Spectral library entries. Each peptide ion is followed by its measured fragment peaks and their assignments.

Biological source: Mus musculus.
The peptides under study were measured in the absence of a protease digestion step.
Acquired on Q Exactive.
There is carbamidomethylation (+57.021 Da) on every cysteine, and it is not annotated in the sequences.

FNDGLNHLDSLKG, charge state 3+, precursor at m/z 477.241
101.071	25	?
104.053	24	?
110.072	149	imm(H)
116.071	54	?
120.081	999	imm(F)
129.102	677	?
132.102	21	?
136.075	173	?
156.076	44	?
159.091	24	?
159.112	23	y3²⁺
169.133	28	?
173.128	40	internal-SL-CO
176.107	35	?
181.096	19	?
185.165	19	?
187.107	44	y2-NH3
187.144	33	?
197.128	31	?
201.123	38	internal-SL
203.102	62	?
204.134	107	y2
205.101	35	?
207.113	21	?
215.138	31	?
217.097	89	?
221.128	26	?
226.154	43	?
230.077	26	internal-ND
234.123	17	a2
240.097	15	?
240.134	19	?
242.186	25	internal-LK
245.092	43	b2-NH3
251.150	14	internal-HL
252.109	18	internal-NH
257.123	19	?
260.196	11	?
262.118	43	b2
285.227	28	?
287.098	16	internal-NDG
292.129	17	?
301.128	36	?
365.191	13	internal-LNH
366.177	17	internal-HLD
385.217	27	y7²⁺
404.249	26	y4
509.244	12	?
519.278	34	y5
535.297	12	?
548.281	12	?
584.369	11	?
632.360	29	y6
641.400	32	?
650.325	29	?
652.306	15	?
658.365	14	?
662.324	15	?
680.330	11	?
700.375	13	?
719.342	14	?
729.395	13	?
737.350	20	?
740.467	37	?
741.383	17	?
747.332	13	?
755.394	14	?
765.344	19	?
769.421	35	y7
832.425	13	?
834.368	15	?
841.514	25	?
850.436	14	?
852.372	26	?
862.365	21	?
866.423	21	y8-NH3
879.391	12	?
883.456	63	y8
888.448	18	?
889.464	12	?
931.387	18	?
947.456	20	?
948.429	15	?
949.402	23	?
996.533	15	y9
1044.471	25	?
1053.555	70	y10
1061.490	22	?
1079.489	17	?
1145.624	16	?
1151.558	23	y11-NH3
1168.590	47	y11
1185.642	24	?
1226.692	50	?
1247.581	39	?
1265.595	68	y12-NH3
1282.624	50	y12
1316.720	17	?
1360.625	13	?
1509.782	18	?
Conf.: secure, 99%

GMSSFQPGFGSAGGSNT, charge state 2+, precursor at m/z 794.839
101.071	42	imm(Q)
104.053	59	imm(M)
110.072	41	?
113.071	39	?
120.067	30	y1
120.081	136	imm(F)
129.102	154	?
136.076	37	?
155.082	36	internal-PG
157.061	35	?
161.074	54	a2
169.097	30	?
189.069	100	b2
202.082	38	internal-SN
207.112	48	internal-SF-CO
213.087	34	?
215.139	40	?
216.098	90	y2-H2O
217.082	78	y2-NH3
235.107	49	internal-SF
276.102	51	b3
276.135	122	internal-FQ
300.101	85	?
303.130	39	y3-H2O
316.126	28	internal-GGSN
327.111	48	?
333.155	47	?
342.142	43	?
343.207	44	?
345.124	82	b4-H2O
359.173	41	internal-PGFG
360.153	66	y4-H2O
361.150	37	?
371.167	30	?
378.148	30	?
379.162	28	?
387.128	41	?
399.163	43	?
402.176	36	?
417.172	65	y5-H2O
418.160	38	y5-NH3
428.197	28	?
434.204	35	?
435.182	29	y5
438.143	72	?
446.201	46	internal-PGFGS
447.165	40	?
450.201	29	internal-SSFQ
454.166	32	?
456.156	33	?
464.194	51	?
467.207	61	?
470.204	65	?
471.190	39	?
472.182	56	?
474.179	40	?
475.165	32	?
482.207	69	a5
488.211	77	y6-H2O
489.197	82	y6-NH3
492.191	78	b5-H2O
499.230	87	?
506.220	60	y6
510.201	56	b5
513.178	28	?
515.169	33	?
517.242	59	internal-PGFGSA
527.230	39	?
545.234	61	?
556.246	33	?
557.228	35	?
562.262	56	?
575.239	31	y7-H2O
592.327	28	?
602.236	47	?
603.222	34	?
607.256	81	?
613.273	41	?
620.248	51	b6-H2O
621.237	28	b6-NH3
632.262	40	y8-H2O
633.248	83	y8-NH3
638.260	77	b6
650.272	77	y8
700.301	72	?
718.313	60	?
797.332	52	y9
814.342	37	?
815.335	51	?
832.358	110	?
833.347	104	?
854.365	48	y10
889.413	70	?
890.400	90	?
915.380	48	?
933.407	119	y11-H2O
934.398	107	y11-NH3
939.391	37	b9
951.415	999	y11
1061.461	59	y12-H2O
Conf.: secure, 99%

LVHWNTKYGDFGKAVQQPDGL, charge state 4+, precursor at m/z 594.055
101.071	245	imm(Q)
102.055	148	?
104.053	112	?
110.071	514	imm(H)
116.071	122	?
120.080	503	imm(F)
129.102	999	?
130.050	80	?
132.102	449	y1
133.060	80	?
136.075	415	imm(Y)
143.117	360	?
147.076	65	?
148.060	68	?
159.091	135	imm(W)
171.112	114	y2-H2O
183.149	59	?
185.091	134	?
185.164	267	a2
189.122	357	y2
195.112	127	?
201.122	85	?
207.112	100	?
209.091	77	?
213.086	348	?
213.159	95	b2
228.133	85	?
229.154	196	?
237.134	139	?
240.133	81	?
257.124	88	?
270.107	231	internal-PDG
296.150	52	?
306.143	73	?
323.169	43	?
324.146	93	?
332.206	75	b3-H2O
337.185	314	?
350.217	427	b3
355.069	137	?
356.069	206	?
359.154	58	?
371.237	72	?
383.191	354	y4-H2O
390.212	71	?
401.201	253	y4
439.180	42	?
444.216	46	?
451.229	65	?
456.206	299	?
477.749	57	?
479.185	86	?
508.304	45	a4
511.245	47	y5-H2O
513.239	54	?
536.298	83	b4
543.237	87	?
545.273	42	?
561.630	47	?
572.285	41	?
576.276	50	?
612.266	45	?
645.328	61	?
647.345	96	?
650.342	98	b5
658.319	45	?
667.325	50	?
711.364	47	?
714.352	81	?
732.370	72	?
746.417	46	?
751.385	108	b6
766.374	46	?
768.415	41	?
773.413	95	?
803.399	42	y15-NH3²⁺
809.407	90	b14²⁺
812.378	46	?
817.442	69	?
839.426	87	?
881.436	41	?
885.437	46	?
888.481	51	?
914.456	46	b16-NH3²⁺
923.467	48	?
1002.449	82	?
1214.577	154	b10
1277.637	91	?
1405.655	87	?
1418.688	141	b12
1435.704	439	?
1546.794	114	b13
1649.814	131	?
1657.807	216	?
1688.903	118	?
1716.889	117	b15
1728.828	244	?
1781.925	125	?
1861.968	140	?
1972.971	53	b17
Conf.: secure, 99%

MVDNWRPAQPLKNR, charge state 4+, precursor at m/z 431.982
101.071	123	imm(Q)
102.055	66	?
104.053	361	imm(M)
106.050	60	?
110.072	200	?
115.087	23	?
120.081	227	?
129.102	526	?
130.050	42	?
130.065	26	?
132.102	25	?
136.076	162	?
143.118	49	?
158.100	165	?
159.091	77	imm(W)
166.086	25	?
169.097	59	internal-PA
173.128	61	?
175.119	94	y1
183.149	53	?
185.056	29	?
185.164	22	?
187.107	65	internal-VD-CO
200.139	27	?
201.123	30	?
203.121	306	a2
215.102	58	internal-VD
223.167	25	?
226.154	24	?
230.077	31	internal-DN
231.116	30	b2
240.133	23	?
257.124	25	?
267.081	38	?
272.133	26	y2-NH3
272.174	29	?
289.161	59	y2
297.154	27	internal-PAQ
339.111	31	?
360.027	24	?
362.026	75	?
371.239	39	?
400.228	24	y3-NH3
417.256	271	y3
418.758	45	?
440.269	25	?
447.267	21	?
529.520	38	?
530.340	123	y4
534.921	32	?
535.316	43	?
538.331	46	?
538.527	58	?
538.726	43	?
555.131	42	?
555.332	31	?
560.532	32	?
560.732	38	?
560.931	26	?
572.256	56	internal-DNWR
610.368	24	y5-NH3
611.352	49	?
627.392	871	y5
639.330	35	?
719.340	27	?
721.043	88	?
723.316	21	?
738.422	48	y6-NH3
739.371	57	?
739.886	58	?
740.343	67	?
741.334	21	?
752.890	23	?
753.382	80	?
757.361	26	?
836.510	24	?
839.409	26	?
840.408	50	?
868.403	159	?
923.539	104	y8
967.470	97	?
1050.505	80	?
1069.234	66	?
1079.644	116	y9
1096.486	69	?
1248.692	76	y10-NH3
1265.719	286	y10
1291.730	43	?
1362.736	103	y11-NH3
1379.761	511	y11
1390.730	31	?
1460.744	78	?
1477.753	113	y12-NH3
1494.787	999	y12
1593.855	193	y13
1627.899	86	?
1676.893	122	?
1722.852	42	?
1956.997	66	?
2670.562	42	?
Conf.: secure, 99%

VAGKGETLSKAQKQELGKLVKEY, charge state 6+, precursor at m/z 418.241
101.071	40	imm(Q)
102.055	34	imm(E)
104.053	14	?
110.071	48	?
119.049	23	?
120.080	53	?
129.065	28	internal-AG
129.102	999	?
136.075	274	imm(Y)
139.086	14	?
141.065	27	?
141.102	27	?
143.117	97	a2
148.060	16	?
159.076	40	internal-GE-CO
165.054	66	?
169.096	27	?
171.112	50	b2
173.128	13	?
182.080	107	y1
183.148	12	?
185.164	28	?
186.123	167	internal-GK
187.071	41	internal-GE
187.143	55	internal-TL-CO
195.112	28	?
197.128	13	internal-TL-H2O
215.138	26	internal-TL
216.133	62	internal-SK
222.123	13	?
228.170	50	internal-VK
239.149	15	?
240.133	55	?
247.106	29	?
257.159	23	internal-QK
269.159	13	?
270.107	16	internal-GET-H2O
276.154	17	?
288.117	26	internal-GET
293.112	117	y2-H2O
299.206	16	internal-LGK
311.123	14	y2
314.181	13	internal-AGKG
357.212	25	internal-VKE
395.237	17	b5-H2O
398.201	15	?
398.276	15	internal-GKLV
399.196	20	?
415.228	17	internal-SKAQ
439.217	114	y3
443.217	44	?
455.218	16	?
470.296	28	internal-LVKE
473.229	23	?
498.264	12	?
516.274	29	?
523.314	27	?
526.259	57	?
527.274	17	?
538.286	99	y4
543.322	23	?
544.267	104	?
611.348	22	?
629.353	22	?
651.369	86	y5
655.043	18	y17³⁺
656.401	18	?
657.354	33	?
743.365	22	?
744.388	13	?
836.482	60	y7
879.528	12	?
949.577	61	y8
1060.599	35	y9-H2O
1188.647	20	?
1189.651	41	y10-NH3
1199.669	32	?
1309.768	53	?
1334.765	56	y11
1352.791	26	?
1480.804	13	?
1498.814	36	?
1533.860	141	y13
1549.897	24	?
1567.918	24	?
1585.895	43	?
1585.928	19	?
1626.889	15	?
1661.950	49	y14
1730.962	36	y15-H2O
1748.990	357	y15
1755.944	44	?
1862.067	82	y16
1968.106	30	?
2131.146	30	?
2149.180	78	y19
2242.272	118	?
2334.306	221	y21
2387.316	100	y22-H2O
2405.326	208	y22
Conf.: secure, 99%